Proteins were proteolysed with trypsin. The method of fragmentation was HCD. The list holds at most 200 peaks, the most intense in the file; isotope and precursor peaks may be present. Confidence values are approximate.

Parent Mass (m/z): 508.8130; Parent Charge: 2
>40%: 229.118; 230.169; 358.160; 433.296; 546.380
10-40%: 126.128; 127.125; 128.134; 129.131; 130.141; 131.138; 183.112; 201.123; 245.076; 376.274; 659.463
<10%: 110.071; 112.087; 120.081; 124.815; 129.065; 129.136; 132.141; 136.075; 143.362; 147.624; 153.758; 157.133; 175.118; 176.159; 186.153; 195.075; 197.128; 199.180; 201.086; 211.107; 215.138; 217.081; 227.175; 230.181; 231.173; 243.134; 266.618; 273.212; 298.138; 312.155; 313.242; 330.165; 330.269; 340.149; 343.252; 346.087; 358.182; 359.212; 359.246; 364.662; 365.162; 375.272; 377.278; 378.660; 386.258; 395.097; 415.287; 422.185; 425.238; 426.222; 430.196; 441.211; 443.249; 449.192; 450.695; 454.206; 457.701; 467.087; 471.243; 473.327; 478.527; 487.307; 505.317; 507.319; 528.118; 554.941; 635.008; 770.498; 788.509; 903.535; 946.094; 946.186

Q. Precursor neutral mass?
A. Computed: 1015.611 Da. Method: (m/z − 1.00728) × 2.

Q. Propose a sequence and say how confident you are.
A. LDEIIGK[+229.1629]
Est. probability: 99%

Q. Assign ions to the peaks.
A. {"433.296": "y2", "546.380": "y3", "229.118": "b2", "358.160": "b3", "230.169": "cleaved tag", "131.138": "reporter ion", "128.134": "reporter ion", "126.128": "reporter ion", "376.274": "y1", "130.141": "reporter ion", "127.125": "reporter ion", "129.131": "reporter ion", "201.123": "a2", "245.076": "int DE", "659.463": "y4", "215.138": "int EI-CO", "243.134": "int EI", "330.165": "a3", "340.149": "b3-H2O", "199.180": "int II-CO", "788.509": "y5", "231.173": "cleaved tag M+1", "443.249": "a4", "227.175": "int II", "377.278": "y1 M+1", "770.498": "y5-H2O", "471.243": "b4", "217.081": "int DE-CO", "129.136": "reporter ion", "903.535": "y6", "359.246": "y1-NH3", "415.287": "y2-H2O", "211.107": "b2-H2O", "132.141": "reporter ion M+1"}

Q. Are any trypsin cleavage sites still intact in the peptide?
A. Zero missed sites.

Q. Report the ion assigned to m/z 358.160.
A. m/z 358.160 is labelled b3, which refers to the first 3 residues (LDE), charge 1+.

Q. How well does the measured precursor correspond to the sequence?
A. The error is -0.2 ppm, given a calculated m/z of 508.8131.

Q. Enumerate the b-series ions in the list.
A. b2, b3 and b4.